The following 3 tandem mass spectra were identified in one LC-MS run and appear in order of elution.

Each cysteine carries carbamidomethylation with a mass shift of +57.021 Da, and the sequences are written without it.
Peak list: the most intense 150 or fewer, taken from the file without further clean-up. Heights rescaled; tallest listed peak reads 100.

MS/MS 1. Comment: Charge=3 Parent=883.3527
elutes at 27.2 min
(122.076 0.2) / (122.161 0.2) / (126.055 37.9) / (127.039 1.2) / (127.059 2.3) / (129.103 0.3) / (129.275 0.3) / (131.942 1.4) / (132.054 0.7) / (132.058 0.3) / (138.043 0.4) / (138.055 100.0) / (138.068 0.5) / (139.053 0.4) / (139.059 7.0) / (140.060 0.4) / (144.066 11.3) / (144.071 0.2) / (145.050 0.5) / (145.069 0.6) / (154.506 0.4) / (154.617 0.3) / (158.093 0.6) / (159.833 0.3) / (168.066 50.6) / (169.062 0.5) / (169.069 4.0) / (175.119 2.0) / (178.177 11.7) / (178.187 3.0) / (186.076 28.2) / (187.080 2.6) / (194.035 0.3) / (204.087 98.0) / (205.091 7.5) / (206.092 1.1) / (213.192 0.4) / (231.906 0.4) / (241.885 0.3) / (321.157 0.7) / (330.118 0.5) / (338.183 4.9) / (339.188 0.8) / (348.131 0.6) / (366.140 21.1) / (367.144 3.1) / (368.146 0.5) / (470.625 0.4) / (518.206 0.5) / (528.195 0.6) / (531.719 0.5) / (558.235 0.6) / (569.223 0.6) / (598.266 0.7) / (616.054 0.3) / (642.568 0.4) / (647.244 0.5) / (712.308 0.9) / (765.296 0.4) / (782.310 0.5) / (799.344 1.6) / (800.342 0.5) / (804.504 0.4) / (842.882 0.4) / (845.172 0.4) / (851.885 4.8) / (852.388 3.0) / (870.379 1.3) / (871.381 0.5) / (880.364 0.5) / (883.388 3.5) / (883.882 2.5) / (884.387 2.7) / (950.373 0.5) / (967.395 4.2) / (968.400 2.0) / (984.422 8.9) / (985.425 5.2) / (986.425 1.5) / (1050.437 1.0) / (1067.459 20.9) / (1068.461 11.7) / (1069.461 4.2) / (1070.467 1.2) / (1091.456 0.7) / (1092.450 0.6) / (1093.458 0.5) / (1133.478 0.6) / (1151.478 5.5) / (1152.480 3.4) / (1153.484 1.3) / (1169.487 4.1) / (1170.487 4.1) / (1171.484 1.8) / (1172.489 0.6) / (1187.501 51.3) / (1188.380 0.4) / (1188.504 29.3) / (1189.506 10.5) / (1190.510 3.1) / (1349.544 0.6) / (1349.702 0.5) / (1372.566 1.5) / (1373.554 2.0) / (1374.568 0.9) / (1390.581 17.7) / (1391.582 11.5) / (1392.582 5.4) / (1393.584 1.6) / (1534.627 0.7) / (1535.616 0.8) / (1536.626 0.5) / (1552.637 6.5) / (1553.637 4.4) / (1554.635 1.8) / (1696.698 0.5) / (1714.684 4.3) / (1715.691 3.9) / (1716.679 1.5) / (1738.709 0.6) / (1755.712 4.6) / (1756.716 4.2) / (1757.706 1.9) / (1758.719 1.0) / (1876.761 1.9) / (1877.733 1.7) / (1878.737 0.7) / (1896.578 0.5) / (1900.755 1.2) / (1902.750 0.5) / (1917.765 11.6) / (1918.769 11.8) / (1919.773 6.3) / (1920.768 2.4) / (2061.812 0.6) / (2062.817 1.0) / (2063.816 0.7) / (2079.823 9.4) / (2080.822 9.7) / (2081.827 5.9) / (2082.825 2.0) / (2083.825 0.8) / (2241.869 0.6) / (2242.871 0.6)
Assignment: N[+1663.6082]ASNMEYR
Certainty: 90%
Mass error: +5.7 ppm | Share of listed intensity explained: 67% | Bonds covered: 4 of 7 | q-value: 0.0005
Labelled peaks:
- HexNAc fragment, 138.055
- HexNAc fragment+i, 139.059
- HexNAc fragment+2i, 140.060
- HexNAc fragment, 144.066
- HexNAc fragment+i, 145.069
- HexNAc-2H2O, 168.066
- HexNAc-2H2O+i, 169.069
- y1, 175.119
- HexNAc-H2O, 186.076
- HexNAc-H2O+i, 187.080
- HexNAc, 204.087
- HexNAc+i, 205.091
- HexNAc+2i, 206.092
- y2, 338.183
- y2+i, 339.188
- HexHexNAc, 366.140
- HexHexNAc+i, 367.144
- HexHexNAc+2i, 368.146
- y6, 799.344
- y6+i, 800.342
- y7, 870.379
- y7+i, 871.381
- Y0, 984.422
- Y0+i, 985.425
- Y0+2i, 986.425
- Y1, 1187.501
- Y1+i, 1188.504
- Y1+2i, 1189.506
- Y1+3i, 1190.510
- Y2, 1390.581
- Y2+i, 1391.582
- Y2+2i, 1392.582
- Y2+3i, 1393.584
- Y3, 1552.637
- Y3+i, 1553.637
- Y3+2i, 1554.635
- Y4, 1714.684
- Y4+i, 1715.691
- Y5, 1876.761

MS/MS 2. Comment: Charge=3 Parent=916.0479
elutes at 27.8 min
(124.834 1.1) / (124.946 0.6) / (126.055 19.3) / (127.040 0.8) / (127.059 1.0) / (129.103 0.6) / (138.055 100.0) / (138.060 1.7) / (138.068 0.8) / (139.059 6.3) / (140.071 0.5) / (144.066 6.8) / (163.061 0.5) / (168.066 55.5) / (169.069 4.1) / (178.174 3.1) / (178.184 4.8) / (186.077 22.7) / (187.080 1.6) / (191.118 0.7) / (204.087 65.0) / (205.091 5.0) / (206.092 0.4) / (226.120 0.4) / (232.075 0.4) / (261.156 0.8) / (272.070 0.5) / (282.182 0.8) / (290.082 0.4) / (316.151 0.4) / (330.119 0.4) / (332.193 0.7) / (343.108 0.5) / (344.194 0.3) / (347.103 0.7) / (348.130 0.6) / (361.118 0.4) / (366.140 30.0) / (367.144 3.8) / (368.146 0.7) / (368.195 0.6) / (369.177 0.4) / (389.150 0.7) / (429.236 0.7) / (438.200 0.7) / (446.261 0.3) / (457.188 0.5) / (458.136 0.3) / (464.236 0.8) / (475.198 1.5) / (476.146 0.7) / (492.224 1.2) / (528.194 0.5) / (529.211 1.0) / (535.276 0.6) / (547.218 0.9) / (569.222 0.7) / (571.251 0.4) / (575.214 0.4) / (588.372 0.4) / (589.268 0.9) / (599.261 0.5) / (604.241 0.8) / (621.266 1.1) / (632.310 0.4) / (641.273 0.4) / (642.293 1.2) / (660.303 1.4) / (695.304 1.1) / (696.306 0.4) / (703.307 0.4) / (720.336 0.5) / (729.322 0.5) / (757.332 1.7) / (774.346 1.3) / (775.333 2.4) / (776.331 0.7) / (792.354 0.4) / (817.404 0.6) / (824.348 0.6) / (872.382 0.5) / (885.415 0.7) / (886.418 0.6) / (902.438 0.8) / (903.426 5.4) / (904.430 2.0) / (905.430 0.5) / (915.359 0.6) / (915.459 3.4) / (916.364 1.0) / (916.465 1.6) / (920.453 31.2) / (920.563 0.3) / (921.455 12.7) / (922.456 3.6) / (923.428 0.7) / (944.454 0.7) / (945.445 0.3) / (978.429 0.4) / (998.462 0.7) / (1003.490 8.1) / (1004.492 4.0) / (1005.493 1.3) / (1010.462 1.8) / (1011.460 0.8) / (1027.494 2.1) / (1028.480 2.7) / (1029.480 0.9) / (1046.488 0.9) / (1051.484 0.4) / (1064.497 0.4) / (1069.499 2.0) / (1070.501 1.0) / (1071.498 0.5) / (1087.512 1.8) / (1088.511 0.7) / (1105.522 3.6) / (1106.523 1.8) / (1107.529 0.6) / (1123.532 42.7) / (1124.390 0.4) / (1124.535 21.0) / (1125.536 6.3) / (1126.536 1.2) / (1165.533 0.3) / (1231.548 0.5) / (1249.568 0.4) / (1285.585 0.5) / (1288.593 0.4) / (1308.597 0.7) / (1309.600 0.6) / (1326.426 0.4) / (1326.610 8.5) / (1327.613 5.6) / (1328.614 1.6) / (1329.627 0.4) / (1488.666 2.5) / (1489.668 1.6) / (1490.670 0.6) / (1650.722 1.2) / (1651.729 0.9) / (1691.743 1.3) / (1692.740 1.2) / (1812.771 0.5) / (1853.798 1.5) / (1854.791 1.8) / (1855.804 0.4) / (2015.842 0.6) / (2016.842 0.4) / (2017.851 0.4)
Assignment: LSVECAN[+1825.6610]K
Certainty: 90%
Mass error: +6.4 ppm | Share of listed intensity explained: 78% | Bonds covered: 4 of 7 | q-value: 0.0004
Labelled peaks:
- y1-H2O, 129.103
- HexNAc fragment, 138.055
- HexNAc fragment+i, 139.059
- HexNAc fragment, 144.066
- HexNAc-2H2O, 168.066
- HexNAc-2H2O+i, 169.069
- HexNAc-H2O, 186.077
- HexNAc-H2O+i, 187.080
- HexNAc, 204.087
- HexNAc+i, 205.091
- HexNAc+2i, 206.092
- internal-CA, 232.075
- internal-EC-H2O, 272.070
- internal-EC, 290.082
- internal-SVE, 316.151
- internal-ECA-H2O, 343.108
- internal-ECA, 361.118
- HexHexNAc, 366.140
- HexHexNAc+i, 367.144
- HexHexNAc+2i, 368.146
- internal-VEC, 389.150
- y4-NH3, 475.198
- y4, 492.224
- y5, 621.266
- a6, 632.310
- b6-H2O, 642.293
- b6, 660.303
- b7-NH3, 757.332
- b7, 774.346
- Y0, 920.453
- Y0+i, 921.455
- Y0+2i, 922.456
- Y1, 1123.532
- Y1+i, 1124.535
- Y1+2i, 1125.536
- Y1+3i, 1126.536
- Y2, 1326.610
- Y2+i, 1327.613
- Y2+2i, 1328.614
- Y2+3i, 1329.627
- Y3, 1488.666
- Y3+i, 1489.668
- Y3+2i, 1490.670
- Y4, 1650.722
- Y4+i, 1651.729

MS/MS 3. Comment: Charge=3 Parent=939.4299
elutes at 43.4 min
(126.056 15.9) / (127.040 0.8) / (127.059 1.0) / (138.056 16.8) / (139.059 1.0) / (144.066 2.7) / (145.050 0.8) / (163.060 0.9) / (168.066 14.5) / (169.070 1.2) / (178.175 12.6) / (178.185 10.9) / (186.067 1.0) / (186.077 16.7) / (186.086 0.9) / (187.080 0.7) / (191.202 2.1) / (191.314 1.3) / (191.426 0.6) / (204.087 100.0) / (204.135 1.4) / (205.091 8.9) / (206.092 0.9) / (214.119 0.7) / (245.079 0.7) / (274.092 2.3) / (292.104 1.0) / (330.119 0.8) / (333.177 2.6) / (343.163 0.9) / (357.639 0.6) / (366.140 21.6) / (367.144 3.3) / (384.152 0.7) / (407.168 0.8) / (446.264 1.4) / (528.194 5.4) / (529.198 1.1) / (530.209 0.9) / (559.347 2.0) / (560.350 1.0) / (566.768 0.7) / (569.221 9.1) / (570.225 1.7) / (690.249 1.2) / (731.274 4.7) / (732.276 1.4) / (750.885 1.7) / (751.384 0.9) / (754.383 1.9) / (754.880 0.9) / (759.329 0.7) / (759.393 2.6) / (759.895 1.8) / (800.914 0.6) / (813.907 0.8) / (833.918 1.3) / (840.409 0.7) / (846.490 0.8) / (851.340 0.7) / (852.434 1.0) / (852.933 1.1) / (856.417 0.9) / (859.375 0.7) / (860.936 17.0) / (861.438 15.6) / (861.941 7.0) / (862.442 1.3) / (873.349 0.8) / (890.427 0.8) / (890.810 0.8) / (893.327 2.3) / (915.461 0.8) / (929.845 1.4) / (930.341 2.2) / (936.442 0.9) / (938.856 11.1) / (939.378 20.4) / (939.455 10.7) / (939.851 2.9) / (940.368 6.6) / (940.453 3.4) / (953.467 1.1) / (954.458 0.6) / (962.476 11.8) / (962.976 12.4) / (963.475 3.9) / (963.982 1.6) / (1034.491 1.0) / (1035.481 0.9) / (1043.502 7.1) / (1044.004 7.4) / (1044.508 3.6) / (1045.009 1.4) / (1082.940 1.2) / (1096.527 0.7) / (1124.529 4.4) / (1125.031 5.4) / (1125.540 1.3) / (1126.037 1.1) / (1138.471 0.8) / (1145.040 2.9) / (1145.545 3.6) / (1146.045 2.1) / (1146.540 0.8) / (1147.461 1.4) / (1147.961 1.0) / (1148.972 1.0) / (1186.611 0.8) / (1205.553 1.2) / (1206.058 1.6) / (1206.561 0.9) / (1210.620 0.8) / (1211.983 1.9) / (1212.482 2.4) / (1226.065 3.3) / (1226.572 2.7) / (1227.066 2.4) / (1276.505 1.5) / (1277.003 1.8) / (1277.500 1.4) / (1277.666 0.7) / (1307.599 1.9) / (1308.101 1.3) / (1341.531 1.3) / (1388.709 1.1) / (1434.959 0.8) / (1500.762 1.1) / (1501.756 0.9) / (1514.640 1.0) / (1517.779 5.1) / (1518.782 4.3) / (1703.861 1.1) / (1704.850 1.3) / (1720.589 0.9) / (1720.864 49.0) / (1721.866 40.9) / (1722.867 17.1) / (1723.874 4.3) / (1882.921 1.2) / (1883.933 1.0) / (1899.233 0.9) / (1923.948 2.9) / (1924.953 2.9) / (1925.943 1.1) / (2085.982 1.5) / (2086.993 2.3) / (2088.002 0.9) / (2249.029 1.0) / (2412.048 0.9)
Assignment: NVETNNSTVLIEGK + an N-glycan of composition HexNAc4Hex3 (+1298.476 Da) (site open)
Certainty: 90%
Labelled peaks:
- HexNAc fragment, 138.056
- HexNAc fragment+i, 139.059
- HexNAc fragment, 144.066
- HexNAc-2H2O, 168.066
- HexNAc-2H2O+i, 169.070
- HexNAc-H2O, 186.077
- HexNAc-H2O+i, 187.080
- HexNAc, 204.087
- y2, 204.135
- HexNAc+i, 205.091
- HexNAc+2i, 206.092
- y3, 333.177
- HexHexNAc, 366.140
- HexHexNAc+i, 367.144
- y4, 446.264
- Hex2HexNAc, 528.194
- Hex2HexNAc+i, 529.198
- y5, 559.347
- y5+i, 560.350
- Y0(2+), 759.393
- Y0(2+)+i, 759.895
- Y1(2+), 860.936
- Y1(2+)+i, 861.438
- Y1(2+)+2i, 861.941
- Y1(2+)+3i, 862.442
- Y2(2+), 962.476
- Y2(2+)+i, 962.976
- Y2(2+)+2i, 963.475
- Y2(2+)+3i, 963.982
- Y3(2+), 1043.502
- Y3(2+)+i, 1044.004
- Y3(2+)+2i, 1044.508
- Y3(2+)+3i, 1045.009
- Y4(2+), 1124.529
- Y4(2+)+i, 1125.031
- Y4(2+)+2i, 1125.540
- Y4(2+)+3i, 1126.037
- Y5(2+), 1205.553
- Y5(2+)+i, 1206.058
- Y5(2+)+2i, 1206.561
- Y0, 1517.779
- Y0+i, 1518.782
- Y1, 1720.864
- Y1+i, 1721.866
- Y1+2i, 1722.867
- Y1+3i, 1723.874
- Y2, 1923.948
- Y2+i, 1924.953
- Y2+2i, 1925.943
- Y3, 2085.982
- Y3+i, 2086.993
- Y3+2i, 2088.002

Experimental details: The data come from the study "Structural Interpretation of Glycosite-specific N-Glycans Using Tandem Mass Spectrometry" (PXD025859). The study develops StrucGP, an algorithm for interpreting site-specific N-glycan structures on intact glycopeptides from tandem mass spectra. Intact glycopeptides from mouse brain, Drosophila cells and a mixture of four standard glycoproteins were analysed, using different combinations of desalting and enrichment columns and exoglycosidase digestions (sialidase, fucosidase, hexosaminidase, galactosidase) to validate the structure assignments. Conditions of this sample: organism: Mus musculus; material: brain; treatment: fucosidase. The sample was digested using trypsin. The spectra come from Orbitrap Fusion Lumos, and fragmentation was by HCD.